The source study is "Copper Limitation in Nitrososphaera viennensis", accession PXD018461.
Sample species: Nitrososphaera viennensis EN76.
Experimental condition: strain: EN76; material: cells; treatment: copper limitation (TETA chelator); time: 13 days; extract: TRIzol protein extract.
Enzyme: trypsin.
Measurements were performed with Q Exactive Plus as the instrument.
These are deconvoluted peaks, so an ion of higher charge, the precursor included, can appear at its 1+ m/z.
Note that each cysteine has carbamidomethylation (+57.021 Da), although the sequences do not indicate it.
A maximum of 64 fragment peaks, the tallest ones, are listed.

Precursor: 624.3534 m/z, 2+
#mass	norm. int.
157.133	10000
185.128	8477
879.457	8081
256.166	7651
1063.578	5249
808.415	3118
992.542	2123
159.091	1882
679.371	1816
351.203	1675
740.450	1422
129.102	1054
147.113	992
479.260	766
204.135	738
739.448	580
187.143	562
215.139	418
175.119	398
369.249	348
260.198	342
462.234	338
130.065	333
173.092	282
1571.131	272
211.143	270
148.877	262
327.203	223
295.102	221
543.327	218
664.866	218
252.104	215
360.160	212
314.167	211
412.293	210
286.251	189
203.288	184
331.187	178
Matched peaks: 147.113: y1+ | 204.135: y2+ | 351.203: y3+ | 479.260: y4+ | 679.371: y6+ | 808.415: y7+ | 879.457: y8+ | 992.542: y9+ | 1063.578: y10+ | 185.128: b2+ | 256.166: b3+ | 369.249: b4+ | 129.102: y1-H2O+ | 462.234: y4-NH3+ | 331.187: y6-H2O++ | 157.133: a2+
Candidate sequences: {"AIALAESLQFGK": "99%"}
Mods: none; Share of listed intensity explained: 85%; Backbone bonds with an ion: 9 of 11; Taxon: Nitrososphaera viennensis; Order taken from the database: A1-I2, S7-L8